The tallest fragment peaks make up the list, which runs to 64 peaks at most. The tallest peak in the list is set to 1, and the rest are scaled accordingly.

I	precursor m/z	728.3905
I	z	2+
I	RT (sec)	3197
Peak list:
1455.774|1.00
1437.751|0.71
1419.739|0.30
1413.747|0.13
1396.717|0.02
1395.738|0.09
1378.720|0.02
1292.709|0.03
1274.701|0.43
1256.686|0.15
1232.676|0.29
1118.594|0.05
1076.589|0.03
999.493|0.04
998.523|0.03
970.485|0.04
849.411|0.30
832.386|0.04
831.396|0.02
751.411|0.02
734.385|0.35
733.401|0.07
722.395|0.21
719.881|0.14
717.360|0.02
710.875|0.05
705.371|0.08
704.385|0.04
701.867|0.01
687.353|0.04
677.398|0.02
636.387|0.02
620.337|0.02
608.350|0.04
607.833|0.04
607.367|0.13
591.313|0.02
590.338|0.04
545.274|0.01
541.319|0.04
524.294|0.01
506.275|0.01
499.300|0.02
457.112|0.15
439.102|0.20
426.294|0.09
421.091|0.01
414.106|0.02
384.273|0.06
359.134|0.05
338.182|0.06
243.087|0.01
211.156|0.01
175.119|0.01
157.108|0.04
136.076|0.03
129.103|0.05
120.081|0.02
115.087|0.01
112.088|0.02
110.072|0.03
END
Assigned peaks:
y2+	338.182
y4+	607.367
y5+	722.395
b4+	506.275
b6+	734.385
b7+	849.411
b9+	1118.594
b10+	1274.701
y4-NH3+	590.338
y5-H2O+	704.385
y5-NH3+	705.371
b6-NH3+	717.360
b7-H2O+	831.396
b7-NH3+	832.386
b10-H2O+	1256.686
p-NH3++	719.881
p+	1455.774
int. IRR	426.294
int. DIRR	541.319
imm R-NH3	112.088
imm Y	136.076
Likeliest peptide: RVYSLDDIRRY 99%
Elemental formula: C64H102N20O19 | Calculated mass: 1454.7630 Da | Precursor error: +2.4 ppm | Bond coverage: 5 of 10 | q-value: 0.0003 | Organism: Homo sapiens

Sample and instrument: Origin (species): Homo sapiens. The sample: extract: MHC class I immunoprecipitated peptides. Enzyme field: none; sample not digested. Data acquired on orbitrap.